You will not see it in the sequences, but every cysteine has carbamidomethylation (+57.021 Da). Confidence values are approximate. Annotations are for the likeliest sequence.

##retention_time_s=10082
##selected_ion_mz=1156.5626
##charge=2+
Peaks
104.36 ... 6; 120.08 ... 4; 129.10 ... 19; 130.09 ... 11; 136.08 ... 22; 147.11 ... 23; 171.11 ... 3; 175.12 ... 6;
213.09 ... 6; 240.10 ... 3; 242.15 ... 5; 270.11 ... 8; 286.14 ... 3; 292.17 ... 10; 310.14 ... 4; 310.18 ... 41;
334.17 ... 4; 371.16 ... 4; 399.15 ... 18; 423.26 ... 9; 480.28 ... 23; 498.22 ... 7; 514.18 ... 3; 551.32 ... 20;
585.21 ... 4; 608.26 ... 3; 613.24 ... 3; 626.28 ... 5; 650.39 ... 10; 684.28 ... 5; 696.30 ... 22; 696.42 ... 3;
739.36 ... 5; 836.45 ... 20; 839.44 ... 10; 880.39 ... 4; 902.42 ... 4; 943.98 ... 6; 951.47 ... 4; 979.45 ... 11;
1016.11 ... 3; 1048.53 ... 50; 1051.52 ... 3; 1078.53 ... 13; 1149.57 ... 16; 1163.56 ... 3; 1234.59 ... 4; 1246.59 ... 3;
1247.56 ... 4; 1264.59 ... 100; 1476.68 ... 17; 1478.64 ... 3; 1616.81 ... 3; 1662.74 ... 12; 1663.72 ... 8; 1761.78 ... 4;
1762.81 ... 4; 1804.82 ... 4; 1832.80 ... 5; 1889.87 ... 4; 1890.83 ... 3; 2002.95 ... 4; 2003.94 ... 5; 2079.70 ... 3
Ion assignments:
- y1 +K, 147.11
- y2 +Y, 310.18
- y3 +L, 423.26
- y4 +G, 480.28
- y5 +A, 551.32
- y6 +V, 650.39
- y8 +GE, 836.45
- y9 +D, 951.47
- y10 +P, 1048.53
- y11 +D, 1163.56
- y12 +A, 1234.59
- y16, 1616.81
- y19++ +GGR, 943.98
- b2 +[Gln->pyro-Glu]-QQ, 240.10
- b7, 696.30
- b9 +PS, 880.39
- b10 +V, 979.45
- b11 +V, 1078.53
- b12 +A, 1149.57
- b13 +D, 1264.59
- b15 +PD, 1476.68
- b17 +GE, 1662.74
- b18 +V, 1761.78
- b20 +AG, 1889.87
- b21 +L, 2002.95
- y1-H2O, 129.10
- y1-NH3, 130.09
- y2-H2O, 292.17
- b13-H2O, 1246.59
- b13-NH3, 1247.56
- VA internal, 171.11
- DP internal, 213.09
- AGL internal, 242.15
- PDG internal, 270.11
- VAD internal, 286.14
- GLY internal, 334.17
- ADPD internal, 399.15
- PDGEV internal, 498.22
- imm Y, 136.08
- b21 M+1, 2003.94
ID: [Gln->pyro-Glu]-QQADGGRPSVVADPDGEVAGLYK (prob. 0.99)
PTMs: cyclisation to pyroglutamate on the N-terminus
Error: +1.1 ppm
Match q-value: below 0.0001
From protein: Iron-sulfur cluster carrier protein (L490_1921, A0ABR4RD07)
Location: 310-332

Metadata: Origin (species): Bordetella bronchiseptica. Recorded for this sample: material: cells; medium: Stainer-Scholte medium. The protein sample was treated with trypsin for digestion. The mass spectrometer was Q Exactive.